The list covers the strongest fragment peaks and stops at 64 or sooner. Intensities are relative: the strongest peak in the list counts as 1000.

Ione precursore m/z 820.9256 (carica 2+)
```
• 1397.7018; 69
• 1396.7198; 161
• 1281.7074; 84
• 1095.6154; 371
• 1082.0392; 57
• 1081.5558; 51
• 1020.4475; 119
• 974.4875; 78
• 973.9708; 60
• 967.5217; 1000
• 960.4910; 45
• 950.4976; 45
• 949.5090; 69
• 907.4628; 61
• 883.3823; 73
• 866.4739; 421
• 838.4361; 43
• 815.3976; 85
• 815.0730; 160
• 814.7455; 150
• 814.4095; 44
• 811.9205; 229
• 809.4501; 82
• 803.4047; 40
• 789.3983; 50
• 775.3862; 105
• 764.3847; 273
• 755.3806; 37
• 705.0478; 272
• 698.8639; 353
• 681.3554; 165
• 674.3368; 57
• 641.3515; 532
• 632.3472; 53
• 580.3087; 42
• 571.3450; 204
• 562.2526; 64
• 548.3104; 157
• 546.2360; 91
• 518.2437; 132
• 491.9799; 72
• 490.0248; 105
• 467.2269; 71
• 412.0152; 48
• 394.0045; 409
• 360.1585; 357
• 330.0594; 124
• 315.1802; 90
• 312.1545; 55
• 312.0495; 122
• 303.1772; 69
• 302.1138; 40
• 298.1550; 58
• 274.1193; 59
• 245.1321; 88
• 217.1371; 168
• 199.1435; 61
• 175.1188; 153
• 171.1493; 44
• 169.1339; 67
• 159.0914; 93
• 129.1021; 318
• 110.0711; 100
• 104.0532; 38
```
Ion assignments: 175.1188 is y1, 467.2269 is y3, 580.3087 is y4, 681.3554 is y5, 809.4501 is y6, 866.4739 is y7, 967.5217 is y8, 1095.6154 is y9, 548.3104 is y9 2+, 641.3515 is y10 2+, 1396.7198 is y11, 698.8639 is y11 2+, 764.3847 is y12 2+, 245.1321 is b2, 360.1585 is b3, 546.2360 is b4, 674.3368 is b5, 775.3862 is b6, 960.4910 is b8, 949.5090 is y8-H2O, 950.4976 is y8-NH3, 632.3472 is y10-H2O 2+, 755.3806 is y12-H2O 2+, 217.1371 is a2, 518.2437 is a4, 811.9205 is precursor-H2O 2+, 274.1193 is internal-DW-CO, 302.1138 is internal-DW, 315.1802 is internal-WK, 104.0532 is immonium M, 159.0914 is immonium W
Ranked matches: {"IMDWKTGKTIYER": "99%"}
Molecular formula: C74H117N19O21S; Mass error: -1.6 ppm; Share of listed intensity explained: 62%; From protein: Vitamin B12-dependent ribonucleotide reductase (Amuc_1970, B2UNR7); Species: Akkermansia muciniphila

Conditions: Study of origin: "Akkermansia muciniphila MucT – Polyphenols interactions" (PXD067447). Sample: Akkermansia muciniphila ATCC BAA-835. Conditions of this sample: strain: MucT (ATCC BAA-835); material: cells; medium: basal medium; treatment: vehicle control; time: 21 h. The digesting enzyme was trypsin. The measurements used Orbitrap Exploris 480 as the mass spectrometer and HCD for fragmentation.